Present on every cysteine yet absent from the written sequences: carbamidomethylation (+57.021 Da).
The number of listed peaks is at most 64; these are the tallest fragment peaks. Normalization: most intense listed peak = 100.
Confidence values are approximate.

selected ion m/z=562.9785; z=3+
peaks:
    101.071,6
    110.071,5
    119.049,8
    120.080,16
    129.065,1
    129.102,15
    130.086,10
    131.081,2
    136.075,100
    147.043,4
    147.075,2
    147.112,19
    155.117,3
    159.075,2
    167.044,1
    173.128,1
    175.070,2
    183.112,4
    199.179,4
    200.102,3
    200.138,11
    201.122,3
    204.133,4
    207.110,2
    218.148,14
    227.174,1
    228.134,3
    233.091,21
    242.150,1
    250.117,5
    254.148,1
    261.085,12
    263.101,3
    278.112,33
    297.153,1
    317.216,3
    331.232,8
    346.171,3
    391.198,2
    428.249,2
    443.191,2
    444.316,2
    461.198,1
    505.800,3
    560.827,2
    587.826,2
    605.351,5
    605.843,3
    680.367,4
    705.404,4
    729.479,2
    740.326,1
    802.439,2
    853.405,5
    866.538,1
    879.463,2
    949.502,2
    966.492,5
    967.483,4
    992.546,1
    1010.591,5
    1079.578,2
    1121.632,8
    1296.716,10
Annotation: 147.11 is y1 +K | 218.15 is y2 +A | 331.23 is y3 +L | 444.32 is y4 +I | 729.48 is y7 +TAL | 866.54 is y8 +H | 1010.59 is y10 +GS | 505.80 is y10++ | 605.35 is y12++ +AQ | 1296.72 is y13 +S | 705.40 is y14++ +L | 278.11 is b2 +YN | 391.20 is b3 +L | 129.10 is y1-H2O | 130.09 is y1-NH3 | 200.14 is y2-H2O | 201.12 is y2-NH3 | 1121.63 is y11-NH3 | 560.83 is y11-H2O++ | 261.09 is b2-NH3 | 461.20 is b4-NH3 | 250.12 is a2 | 131.08 is internal-SA-CO | 159.08 is internal-SA | 199.18 is internal-LI-CO | 200.10 is internal-AQ | 227.17 is internal-LI | 228.13 is internal-NL | 101.07 is imm Q | 110.07 is imm H | 136.08 is imm Y
Assignment: YNLSAQGSHTALILAK
Reliability: very high
Modified residues: none
Theoretical neutral mass: 1685.9101 Da
Precursor mass error: +2.1 ppm
Share of listed intensity explained: 72%
Backbone bonds with an ion: 10 of 15
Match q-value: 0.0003
Measured neutral mass: 1685.914 Da

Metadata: The peptides result from digestion with trypsin. The measurements were made on Q Exactive. Peaks come from MaxQuant's processed lists, in which most multiply charged fragments are given as 1+.